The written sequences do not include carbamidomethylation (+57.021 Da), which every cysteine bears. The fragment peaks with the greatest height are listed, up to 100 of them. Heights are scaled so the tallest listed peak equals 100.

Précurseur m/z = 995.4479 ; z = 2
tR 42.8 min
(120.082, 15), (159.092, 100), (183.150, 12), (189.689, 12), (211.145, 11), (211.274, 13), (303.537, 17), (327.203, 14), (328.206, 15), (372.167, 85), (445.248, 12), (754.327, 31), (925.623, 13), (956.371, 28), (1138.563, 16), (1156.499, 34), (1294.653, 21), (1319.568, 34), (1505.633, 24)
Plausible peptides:
  NAWLWYSLSDFCNTGR (fairly high, 90%)
Modified residues: only the fixed ones; Chemical formula: C90H124N24O26S; Theoretical neutral mass: 1988.8839 Da; Precursor mass error: -1.3 ppm; Share of listed intensity explained: 69%; Protein: RanBD1 domain-containing protein (H312_00716, A0A059F3Y5); Taxon: Anncaliia algerae
Peak annotations:
120.082,imm(F)
159.092,imm(W)
372.167,b3
754.327,y6
956.371,y8
1156.499,y10
1319.568,y11
1505.633,y12

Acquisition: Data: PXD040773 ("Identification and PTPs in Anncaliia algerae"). Sample organism: Anncaliia algerae. Recorded for this sample: material: purified polar tubes from germinated spores; extract: total extract: 2.5% SDS with 100 mM DTT. The proteins had been digested by trypsin. Recorded with HCD fragmentation (instrument: Q Exactive HF).